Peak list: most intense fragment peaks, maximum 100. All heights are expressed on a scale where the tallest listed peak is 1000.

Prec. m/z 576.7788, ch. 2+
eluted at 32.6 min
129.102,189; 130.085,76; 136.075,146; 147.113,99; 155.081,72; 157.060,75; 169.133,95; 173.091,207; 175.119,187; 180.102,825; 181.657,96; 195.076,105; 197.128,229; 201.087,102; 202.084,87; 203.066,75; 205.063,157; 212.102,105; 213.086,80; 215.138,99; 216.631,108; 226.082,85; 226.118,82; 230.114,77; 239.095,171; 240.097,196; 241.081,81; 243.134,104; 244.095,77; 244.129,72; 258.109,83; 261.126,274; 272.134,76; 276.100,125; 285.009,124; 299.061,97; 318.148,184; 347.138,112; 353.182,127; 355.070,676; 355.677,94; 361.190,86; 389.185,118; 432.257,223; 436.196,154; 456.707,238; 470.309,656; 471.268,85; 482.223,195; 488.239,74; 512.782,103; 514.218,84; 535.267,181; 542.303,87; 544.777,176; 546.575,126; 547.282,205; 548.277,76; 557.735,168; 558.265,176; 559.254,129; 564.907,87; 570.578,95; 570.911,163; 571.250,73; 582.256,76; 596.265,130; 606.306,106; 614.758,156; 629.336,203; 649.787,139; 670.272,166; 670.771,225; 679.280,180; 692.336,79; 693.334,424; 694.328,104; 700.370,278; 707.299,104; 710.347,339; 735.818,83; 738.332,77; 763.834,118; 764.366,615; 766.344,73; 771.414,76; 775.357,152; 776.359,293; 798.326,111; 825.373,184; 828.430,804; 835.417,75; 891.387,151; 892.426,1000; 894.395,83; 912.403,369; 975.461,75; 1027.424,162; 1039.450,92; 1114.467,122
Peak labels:
y1 +R: 175.119
y4 +GM(ox)G: 436.196
y5 +V: 535.267
y6 +A: 606.306
y7 +S: 693.334
y8 +A: 764.366
y9 +A: 835.417
y10 +G: 892.426
y11 +M(ox): 1039.450
b2 +IM(ox): 261.126
b3 +G: 318.148
b4 +A: 389.185
y5-64: 471.268
y6-64: 542.303
y7-64: 629.336
y8-64: 700.370
y9-64: 771.414
y10-64: 828.430
y11-64: 975.461
b2-64: 197.128
a4: 361.190
precursor-64(2+): 544.777
Peptide call: IM(ox)GAASAVGM(ox)GR (confidence 99%)
Calculated monoisotopic mass: 1151.5427 Da | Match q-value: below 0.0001 | Measured neutral mass: 1151.543 Da
Looks chimeric with: QEIENSDSDYDREK/3 at m/z 576.58, with y1 147.113, b2 258.109, y3 432.257, y4 547.282, y5 710.347, y6 825.373, y7 912.403, y8 1027.424, y9 1114.467

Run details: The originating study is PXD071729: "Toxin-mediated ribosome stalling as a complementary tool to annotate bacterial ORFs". Sample origin: Mycobacterium tuberculosis H37Rv. The protease here was trypsin. Analysis was carried out on Orbitrap Eclipse.